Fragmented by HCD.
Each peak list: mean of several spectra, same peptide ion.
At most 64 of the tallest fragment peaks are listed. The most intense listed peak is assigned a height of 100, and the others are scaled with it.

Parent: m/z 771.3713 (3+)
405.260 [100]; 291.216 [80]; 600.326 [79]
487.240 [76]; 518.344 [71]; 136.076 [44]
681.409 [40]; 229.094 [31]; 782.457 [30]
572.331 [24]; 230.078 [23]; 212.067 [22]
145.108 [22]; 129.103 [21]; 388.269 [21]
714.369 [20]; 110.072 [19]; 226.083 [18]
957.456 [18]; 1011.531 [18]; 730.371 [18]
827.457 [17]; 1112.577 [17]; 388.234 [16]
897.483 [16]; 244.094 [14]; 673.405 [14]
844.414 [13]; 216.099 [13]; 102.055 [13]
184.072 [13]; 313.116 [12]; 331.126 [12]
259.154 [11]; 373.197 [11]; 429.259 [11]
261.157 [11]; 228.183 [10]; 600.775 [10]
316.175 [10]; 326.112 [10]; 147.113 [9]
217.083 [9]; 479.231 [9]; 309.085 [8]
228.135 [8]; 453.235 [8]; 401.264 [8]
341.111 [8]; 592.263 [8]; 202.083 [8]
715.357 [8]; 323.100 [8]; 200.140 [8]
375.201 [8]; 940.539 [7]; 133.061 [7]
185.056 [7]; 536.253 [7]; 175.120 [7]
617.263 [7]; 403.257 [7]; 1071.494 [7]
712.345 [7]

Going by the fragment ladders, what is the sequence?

Precursor (3+) at m/z 771.3713: neutral mass 2311.092 Da.

y series, C-terminal residue first, counted from water plus a proton (19.018):
y1 291.216: +272.198 = K(+144.10)
y2 405.260: +114.044 = N
y3 518.344: +113.084 = L/I
y4 681.409: +163.065 = Y
y5 782.457: +101.048 = T
y6 897.483: +115.026 = D
y7 1011.531: +114.048 = N
y8 1112.577: +101.046 = T
Taking the last y ion from MH+ leaves 1199.52 = unidentified residues

b ladder from the N-terminus, baseline proton = 1.007:
b1 259.154: +258.147 = N with the terminal +144.10
b2 373.197: +114.043 = N
b3 487.240: +114.043 = N
b4 600.326: +113.086 = L/I
b(n) 957.456: +357.130 = unidentified residues
b(n) 1071.494: +114.038 = N

Across the two ladders, b 1071.494 to the complement of y 1112.577: 129.04 = E

Together the steps give [iTRAQ4plex]-NNNL<357.130>NETNDTYLNK[iTRAQ4plex], with each open stretch written as its mass. Mass does not tell L from I, so L stands for either.

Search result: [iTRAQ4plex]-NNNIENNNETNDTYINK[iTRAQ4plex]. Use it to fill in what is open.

- ENN: calculated 357.128, observed 357.130
The peptide's calculated mass is 2311.092 Da.

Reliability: secure
Ions assigned: imm E at 102.055; imm Y at 136.076; tag ion at 145.108; internal-NI-CO at 200.140; internal-ND-CO at 202.083; internal-TN at 216.099; internal-DT at 217.083; internal-EN-H2O at 226.083; internal-NI at 228.135; internal-NN at 229.094; internal-ND at 230.078; internal-EN at 244.094; b1 at 259.154; y1 at 291.216; internal-TND-H2O at 313.116; internal-TND at 331.126; b2 at 373.197; y2-NH3 at 388.234; y2 at 405.260; b3 at 487.240; y3 at 518.344; a4 at 572.331; b4 at 600.326; y4 at 681.409; b5-NH3 at 712.345; y5 at 782.457; y6 at 897.483; b7 at 957.456; y7 at 1011.531; b8 at 1071.494; y8 at 1112.577